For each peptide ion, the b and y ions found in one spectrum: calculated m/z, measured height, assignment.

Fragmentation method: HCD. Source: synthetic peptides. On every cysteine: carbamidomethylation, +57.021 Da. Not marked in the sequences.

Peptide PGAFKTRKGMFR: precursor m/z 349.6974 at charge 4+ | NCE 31
mz=155.081 int=17 b2
mz=175.119 int=41 y1
mz=226.119 int=26 b3
mz=251.145 int=4 b5^2+
mz=299.169 int=2 y7^3+
mz=322.187 int=18 y2
mz=390.890 int=25 y9^3+
mz=397.726 int=7 y6^2+
mz=414.569 int=16 y10^3+
mz=433.577 int=42 y11^3+
mz=448.250 int=100 y7^2+
mz=453.228 int=6 y3
mz=501.282 int=5 b5
mz=510.249 int=16 y4
mz=512.298 int=78 y8^2+
mz=585.832 int=70 y9^2+
mz=621.350 int=4 y10^2+
mz=638.344 int=11 y5

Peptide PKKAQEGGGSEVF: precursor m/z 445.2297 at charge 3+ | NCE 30
mz=166.086 int=100 y1
mz=226.155 int=6 b2
mz=265.155 int=5 y2
mz=354.250 int=2 b3
mz=425.287 int=1 b4
mz=427.230 int=4 b9^2+
mz=470.746 int=14 b10^2+
mz=535.267 int=61 b11^2+
mz=553.346 int=2 b5
mz=584.801 int=18 b12^2+
mz=682.388 int=4 b6
mz=739.410 int=1 b7
mz=796.431 int=1 b8
mz=853.453 int=2 b9
mz=940.485 int=3 b10
mz=1069.527 int=10 b11

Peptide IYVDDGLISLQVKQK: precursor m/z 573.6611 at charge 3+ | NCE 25
mz=277.155 int=17 b2
mz=403.266 int=1 y3
mz=557.353 int=4 y10^2+
mz=614.867 int=7 y11^2+
mz=630.393 int=1 y5
mz=672.380 int=23 y12^2+
mz=721.914 int=100 y13^2+
mz=722.906 int=6 b13^2+
mz=743.477 int=1 y6
mz=803.446 int=45 y14^2+
mz=830.509 int=6 y7
mz=943.594 int=4 y8

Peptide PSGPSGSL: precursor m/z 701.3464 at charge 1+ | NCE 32
mz=132.102 int=1 y1
mz=185.092 int=15 b2
mz=219.134 int=4 y2
mz=242.114 int=42 b3
mz=276.155 int=4 y3
mz=339.166 int=5 b4
mz=363.187 int=5 y4
mz=426.198 int=23 b5
mz=460.240 int=90 y5
mz=483.220 int=13 b6
mz=517.262 int=100 y6
mz=570.252 int=28 b7
mz=604.294 int=35 y7

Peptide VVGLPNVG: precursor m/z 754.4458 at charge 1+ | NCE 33
mz=199.144 int=11 b2
mz=256.166 int=42 b3
mz=289.151 int=7 y3
mz=369.250 int=5 b4
mz=386.203 int=100 y4
mz=499.287 int=2 y5
mz=580.345 int=3 b6

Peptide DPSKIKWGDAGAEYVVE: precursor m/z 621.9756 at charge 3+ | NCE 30
mz=148.060 int=100 y1
mz=213.087 int=8 b2
mz=247.129 int=76 y2
mz=300.119 int=12 b3
mz=428.214 int=10 b4
mz=514.264 int=2 b9^2+
mz=541.298 int=16 b5
mz=613.812 int=11 b12^2+
mz=678.333 int=74 b13^2+
mz=759.865 int=87 b14^2+
mz=809.399 int=33 b15^2+
mz=858.933 int=3 b16^2+
mz=912.494 int=3 b8
mz=1027.521 int=3 b9
mz=1098.558 int=4 b10
mz=1355.659 int=6 b13

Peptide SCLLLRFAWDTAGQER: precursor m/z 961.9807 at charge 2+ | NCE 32
mz=175.119 int=34 y1
mz=248.070 int=20 b2
mz=361.154 int=23 b3
mz=474.238 int=11 b4
mz=489.242 int=7 y4
mz=661.326 int=100 y6
mz=743.423 int=10 b6
mz=776.353 int=9 y7
mz=961.529 int=12 b8
mz=1033.470 int=12 y9
mz=1147.608 int=6 b9
mz=1180.538 int=19 y10
mz=1262.635 int=66 b10
mz=1434.720 int=10 b12
mz=1748.842 int=7 b15

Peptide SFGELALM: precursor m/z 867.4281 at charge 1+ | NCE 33
mz=235.108 int=91 b2
mz=263.142 int=49 y2
mz=292.129 int=78 b3
mz=421.172 int=100 b4
mz=534.256 int=43 b5
mz=605.293 int=65 b6

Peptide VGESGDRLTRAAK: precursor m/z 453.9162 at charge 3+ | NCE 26
mz=157.097 int=13 b2
mz=286.140 int=3 b3
mz=408.264 int=4 y7^2+
mz=494.288 int=5 y9^2+
mz=537.804 int=20 y10^2+
mz=602.326 int=28 y11^2+
mz=630.836 int=100 y12^2+